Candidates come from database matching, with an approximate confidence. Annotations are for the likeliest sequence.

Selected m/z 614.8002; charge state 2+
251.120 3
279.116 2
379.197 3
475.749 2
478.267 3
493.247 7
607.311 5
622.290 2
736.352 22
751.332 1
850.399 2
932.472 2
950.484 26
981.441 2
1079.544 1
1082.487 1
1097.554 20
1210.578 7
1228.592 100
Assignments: y3 +MTK at 379.20, y4 +V at 478.27, y5 +E at 607.31, y6 +E at 736.35, y7 +K(hib) at 950.48, y7++ at 475.75, y8 +F at 1097.55, b2 +MF at 279.12, b3 +K(hib) at 493.25, b4 +E at 622.29, b5 +E at 751.33, b6 +V at 850.40, b7 +M at 981.44, b8 +T at 1082.49, y7-H2O at 932.47, y8-H2O at 1079.54, a2 at 251.12, p at 1228.59
Hits:
  MFK(hib)EEVMTK | good, 90%
Modified residues: hydroxyisobutyrylation on K3 | Molecular formula: C54H89N11O17S2 | Calculated mass: 1227.5879 Da | Bonds covered: 8 of 8 | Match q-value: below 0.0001 | Order taken from the database: none

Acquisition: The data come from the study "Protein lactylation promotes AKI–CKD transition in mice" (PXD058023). The sample was sourced from Mus musculus. Sample details: material: kidney. Proteins were subjected to digestion with trypsin. MS/MS acquired on timsTOF Pro. These are deconvoluted peaks, so an ion of higher charge, the precursor included, can appear at its 1+ m/z.